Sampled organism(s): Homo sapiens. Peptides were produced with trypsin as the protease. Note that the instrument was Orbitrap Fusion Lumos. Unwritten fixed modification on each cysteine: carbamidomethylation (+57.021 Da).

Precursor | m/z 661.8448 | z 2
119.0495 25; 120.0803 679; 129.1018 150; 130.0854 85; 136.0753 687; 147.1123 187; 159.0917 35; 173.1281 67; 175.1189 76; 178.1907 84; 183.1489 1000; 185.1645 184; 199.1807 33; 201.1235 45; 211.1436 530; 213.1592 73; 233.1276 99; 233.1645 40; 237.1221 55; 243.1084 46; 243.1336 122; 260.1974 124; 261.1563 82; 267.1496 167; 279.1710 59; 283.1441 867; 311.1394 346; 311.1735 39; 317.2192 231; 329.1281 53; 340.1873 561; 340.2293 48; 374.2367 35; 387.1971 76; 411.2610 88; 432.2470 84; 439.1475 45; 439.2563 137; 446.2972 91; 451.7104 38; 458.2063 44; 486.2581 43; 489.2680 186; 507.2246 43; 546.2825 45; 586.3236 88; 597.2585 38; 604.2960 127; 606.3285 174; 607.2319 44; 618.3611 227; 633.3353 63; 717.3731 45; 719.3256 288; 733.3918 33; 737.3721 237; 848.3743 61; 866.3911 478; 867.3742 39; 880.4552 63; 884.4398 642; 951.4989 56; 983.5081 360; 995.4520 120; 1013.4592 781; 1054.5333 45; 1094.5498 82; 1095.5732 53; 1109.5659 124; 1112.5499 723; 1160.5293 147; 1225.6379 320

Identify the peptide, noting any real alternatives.
PLEVFMCSVLK
Est. probability: 0.99
Close rivals: none in contention

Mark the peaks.
183.1489 = a2, 1112.5499 = y9, 120.0803 = imm F, 884.4398 = y7, 340.1873 = b3, 211.1436 = b2, 983.5081 = y8, 1225.6379 = y10, 737.3721 = y6, 147.1123 = y1, 489.2680 = internal-LEVF, 185.1645 = internal-VL-CO, 606.3285 = y5, 129.1018 = y1-H2O, 439.2563 = b4, 260.1974 = y2, 243.1336 = internal-LE, 446.2972 = y4, 411.2610 = a4, 586.3236 = b5, 130.0854 = y1-NH3, 1094.5498 = y9-H2O, 213.1592 = internal-VL, 717.3731 = b6, 439.1475 = internal-FMC, 507.2246 = internal-EVFM

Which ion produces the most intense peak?
m/z 183.1489, ion a2, the first 2 residues (PL), charge 1+, minus CO.

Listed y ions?
y1, y2, y4, y5, y6, y7, y8, y9 and y10.

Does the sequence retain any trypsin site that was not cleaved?
No missed cleavages.